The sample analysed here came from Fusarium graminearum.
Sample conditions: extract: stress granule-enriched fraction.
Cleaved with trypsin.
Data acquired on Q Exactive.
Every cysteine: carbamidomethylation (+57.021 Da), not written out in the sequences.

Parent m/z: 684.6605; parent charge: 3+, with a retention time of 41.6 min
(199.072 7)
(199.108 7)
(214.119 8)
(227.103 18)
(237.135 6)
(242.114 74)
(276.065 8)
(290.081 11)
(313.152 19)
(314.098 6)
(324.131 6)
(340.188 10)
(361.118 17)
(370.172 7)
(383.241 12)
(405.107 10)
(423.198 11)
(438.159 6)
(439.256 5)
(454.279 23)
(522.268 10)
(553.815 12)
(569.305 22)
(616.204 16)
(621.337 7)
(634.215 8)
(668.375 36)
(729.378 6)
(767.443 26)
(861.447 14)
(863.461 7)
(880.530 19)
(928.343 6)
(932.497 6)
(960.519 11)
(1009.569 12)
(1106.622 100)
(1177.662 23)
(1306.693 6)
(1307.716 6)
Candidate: [Acetyl]-AQAGTDCEAPELVVDAHVK, 99%
Modified residues: acetylation on the N-terminus | Formula: C86H138N24O32S | Precursor mass error: -1.6 ppm | Explained intensity: 83% | Protein match: Geranylgeranyl transferase type-2 subunit beta (FUG_LOCUS425968, A0A679NGT3) | Residues: 2-20 | Taxon: Gibberella zeae
Peak labels: y10+ at 1106.622, b2+ at 242.114, y6+ at 668.375, y7+ at 767.443, y11+ at 1177.662, y4+ at 454.279, y5+ at 569.305, y8+ at 880.530, b3+ at 313.152, internal-PE at 227.103, internal-CEA at 361.118, y9+ at 1009.569, y10++ at 553.815, y3+ at 383.241, internal-CE at 290.081, internal-VDAH at 423.198, internal-PEL at 340.188, internal-DCE at 405.107, internal-DC at 276.065, a2+ at 214.119, internal-PE-CO at 199.108, b4+ at 370.172, y12+ at 1306.693, b9-H2O+ at 928.343, internal-HV at 237.135, internal-DAH at 324.131, internal-PELV at 439.256